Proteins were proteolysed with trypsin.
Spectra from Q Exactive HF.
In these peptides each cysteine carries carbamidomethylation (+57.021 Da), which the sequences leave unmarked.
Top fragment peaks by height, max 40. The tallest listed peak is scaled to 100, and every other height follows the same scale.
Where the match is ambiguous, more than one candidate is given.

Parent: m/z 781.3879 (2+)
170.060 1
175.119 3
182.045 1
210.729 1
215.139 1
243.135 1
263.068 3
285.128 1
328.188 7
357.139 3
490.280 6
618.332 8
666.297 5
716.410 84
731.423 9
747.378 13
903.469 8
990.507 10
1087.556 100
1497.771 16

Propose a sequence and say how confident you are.
VLDM(+15.99)PSGDLGAPAFR - 99%

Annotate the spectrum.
{"175.119": "y1", "490.280": "y4", "618.332": "y6", "731.423": "y7", "903.469": "y9", "990.507": "y10", "1087.556": "y11", "328.188": "b3", "666.297": "y13-H2O²⁺", "263.068": "int. DM(+15.99)", "357.139": "int. PSGD"}